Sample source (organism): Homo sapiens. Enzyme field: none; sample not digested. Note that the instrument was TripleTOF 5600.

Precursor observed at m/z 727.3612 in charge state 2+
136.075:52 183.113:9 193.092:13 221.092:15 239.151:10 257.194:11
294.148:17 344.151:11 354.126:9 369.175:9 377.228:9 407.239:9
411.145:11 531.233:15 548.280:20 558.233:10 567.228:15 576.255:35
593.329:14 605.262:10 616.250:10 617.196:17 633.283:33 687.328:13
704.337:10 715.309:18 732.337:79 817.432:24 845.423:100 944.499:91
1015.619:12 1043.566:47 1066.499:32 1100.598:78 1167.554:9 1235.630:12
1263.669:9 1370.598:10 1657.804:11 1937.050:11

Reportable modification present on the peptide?
Yes, specifically cyclisation to pyroglutamate on the N-terminus.

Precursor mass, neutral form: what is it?
Multiplying (m/z − 1.00728) by 2 gives a neutral mass of 1452.708 Da.

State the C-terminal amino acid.
It is aspartate (D).

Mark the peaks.
immonium Y (136.08), internal-GY (221.09), y3 (354.13), internal-HGVL (407.24), y4 (411.15), b5-18 (558.23), b5 (576.26), b6-17 (616.25), b6 (633.28), y7-18 (704.34), b7-17 (715.31), b7 (732.34), a8 (817.43), b8 (845.42), b9 (944.50), b10 (1043.57), b11 (1100.60), b12 (1263.67)

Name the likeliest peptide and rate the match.
[-17.0265]-QNVNHGVLVVGYGD
ID confidence: confident
Not ruled out: none found

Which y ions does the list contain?
y3 and y4.

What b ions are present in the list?
b5, b6, b7, b8, b9, b10, b11 and b12.

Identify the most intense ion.
Peak m/z 845.423 -> b8: the first 8 residues (QNVNHGVL), charge 1+.